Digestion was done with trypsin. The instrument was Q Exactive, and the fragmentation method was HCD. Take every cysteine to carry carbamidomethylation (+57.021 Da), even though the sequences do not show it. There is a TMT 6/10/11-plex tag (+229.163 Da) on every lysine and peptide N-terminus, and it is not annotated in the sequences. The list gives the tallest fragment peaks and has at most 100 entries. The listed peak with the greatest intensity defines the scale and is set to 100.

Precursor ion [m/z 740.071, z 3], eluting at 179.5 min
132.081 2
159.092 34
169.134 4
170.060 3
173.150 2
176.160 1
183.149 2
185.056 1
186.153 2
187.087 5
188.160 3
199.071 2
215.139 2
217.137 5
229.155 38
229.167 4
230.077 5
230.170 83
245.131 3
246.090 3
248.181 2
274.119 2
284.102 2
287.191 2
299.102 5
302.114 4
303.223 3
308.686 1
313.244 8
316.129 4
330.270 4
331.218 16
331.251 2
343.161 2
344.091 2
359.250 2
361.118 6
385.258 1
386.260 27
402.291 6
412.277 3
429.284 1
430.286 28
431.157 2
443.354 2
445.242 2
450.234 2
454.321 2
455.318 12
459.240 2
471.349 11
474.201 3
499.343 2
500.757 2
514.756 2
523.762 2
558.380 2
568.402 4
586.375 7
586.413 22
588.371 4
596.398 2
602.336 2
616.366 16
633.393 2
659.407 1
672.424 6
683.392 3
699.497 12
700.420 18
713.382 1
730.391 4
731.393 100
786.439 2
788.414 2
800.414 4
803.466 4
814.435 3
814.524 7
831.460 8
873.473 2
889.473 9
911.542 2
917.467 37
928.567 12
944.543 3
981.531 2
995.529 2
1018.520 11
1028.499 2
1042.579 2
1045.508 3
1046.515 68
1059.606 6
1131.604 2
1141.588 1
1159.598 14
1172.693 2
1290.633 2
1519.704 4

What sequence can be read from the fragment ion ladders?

Charge 3+ and m/z 740.071 put the neutral mass of the precursor at 2217.191 Da.

y ladder (C-terminus first), start = water + proton (19.018):
y2 229.155: +210.137 = a gap that could be L/I + P
y3 586.413: +357.258 = K(+229.16)
y4 699.497: +113.084 = L/I
y5 814.524: +115.027 = D
y6 928.567: +114.043 = N
y7 1059.606: +131.039 = M
y8 1172.693: +113.087 = L/I
Gap between the last y ion and the whole peptide (MH+): 1045.51 = an unread stretch

b ladder (N-terminus first), start = proton (1.007):
b1 331.218: +330.211 = T with the terminal +229.16
b2 430.286: +99.068 = V
b3 616.366: +186.080 = W
b4 731.393: +115.027 = D
b5 917.467: +186.074 = W
b6 1046.515: +129.048 = E
b7 1159.598: +113.083 = L/I
b8 1290.633: +131.035 = M
b10 1519.704: +229.071 = a gap that could be D + N

These singly charged ions give only part of the sequence: TVWDWELMNDLK[210.137 Da]. Any L could be I.

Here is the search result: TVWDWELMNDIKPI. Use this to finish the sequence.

210.137 = PI (calculated 210.137)
Total: 2217.191 Da calculated, 2217.191 Da from the precursor.

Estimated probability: 0.99
Identified fragments: {"229.155": "y2+", "586.413": "y3+", "699.497": "y4+", "814.524": "y5+", "928.567": "y6+", "1059.606": "y7+", "1172.693": "y8+", "331.218": "b1+", "430.286": "b2+", "616.366": "b3+", "731.393": "b4+", "917.467": "b5+", "1046.515": "b6+", "1159.598": "b7+", "1290.633": "b8+", "1519.704": "b10+", "995.529": "b12++", "568.402": "y3-H2O+", "911.542": "y6-NH3+", "1042.579": "y7-NH3+", "412.277": "b2-H2O+", "713.382": "b4-H2O+", "1028.499": "b6-H2O+", "1141.588": "b7-H2O+", "303.223": "a1+", "402.291": "a2+", "588.371": "a3+", "889.473": "a5+", "1018.520": "a6+", "1131.604": "a7+", "217.137": "internal-LM-CO", "230.077": "internal-ND", "245.131": "internal-LM", "246.090": "internal-MN", "274.119": "internal-WD-CO", "302.114": "internal-WD", "316.129": "internal-WE", "343.161": "internal-NDI", "361.118": "internal-MND", "431.157": "internal-DWE", "443.354": "internal-IK-CO", "455.318": "internal-KP", "471.349": "internal-IK", "474.201": "internal-LMND", "586.375": "internal-DIK", "700.420": "internal-NDIK", "159.092": "imm. W", "230.170": "whole tag"}